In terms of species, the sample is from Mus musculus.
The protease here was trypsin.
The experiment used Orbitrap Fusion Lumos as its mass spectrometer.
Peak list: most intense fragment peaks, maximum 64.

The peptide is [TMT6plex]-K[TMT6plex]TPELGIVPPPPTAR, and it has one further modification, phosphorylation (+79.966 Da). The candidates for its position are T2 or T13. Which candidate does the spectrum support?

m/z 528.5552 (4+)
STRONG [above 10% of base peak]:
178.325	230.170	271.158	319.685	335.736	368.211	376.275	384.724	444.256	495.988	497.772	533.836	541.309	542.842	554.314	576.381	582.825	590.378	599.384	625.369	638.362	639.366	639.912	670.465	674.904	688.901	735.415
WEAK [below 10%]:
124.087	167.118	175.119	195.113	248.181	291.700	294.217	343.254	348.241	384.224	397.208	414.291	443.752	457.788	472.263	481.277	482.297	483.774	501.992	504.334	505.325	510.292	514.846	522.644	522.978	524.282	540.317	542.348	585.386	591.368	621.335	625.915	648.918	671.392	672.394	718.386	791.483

So it is T2: [TMT6plex]-K[TMT6plex]T[Phospho]PELGIVPPPPTAR. With the modification on T2 there is a fit to y5 at 541.309, b6++ at 582.825 and b7++ at 639.366; with it on T13 there is not.

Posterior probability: 99%
Identified fragments:
m/z 167.118: int PP-CO
m/z 175.119: y1
m/z 195.113: int PP
m/z 230.170: tag ion
m/z 271.158: y5++
m/z 294.217: b1++
m/z 319.685: y6++
m/z 335.736: b2-H3PO4++
m/z 368.211: y7++
m/z 384.724: b2++
m/z 397.208: int PELG
m/z 444.256: y4
m/z 497.772: b4++
m/z 505.325: b5-H3PO4++
m/z 510.292: int PELGI
m/z 524.282: y5-NH3
m/z 533.836: b6-H3PO4++
m/z 541.309: y5
m/z 554.314: b5++
m/z 582.825: b6++
m/z 590.378: b7-H3PO4++
m/z 621.335: y6-NH3
m/z 638.362: y6
m/z 639.366: b7++
m/z 639.912: b8-H3PO4++
m/z 670.465: b2-H3PO4
m/z 688.901: b8++
m/z 718.386: y7-NH3
m/z 735.415: y7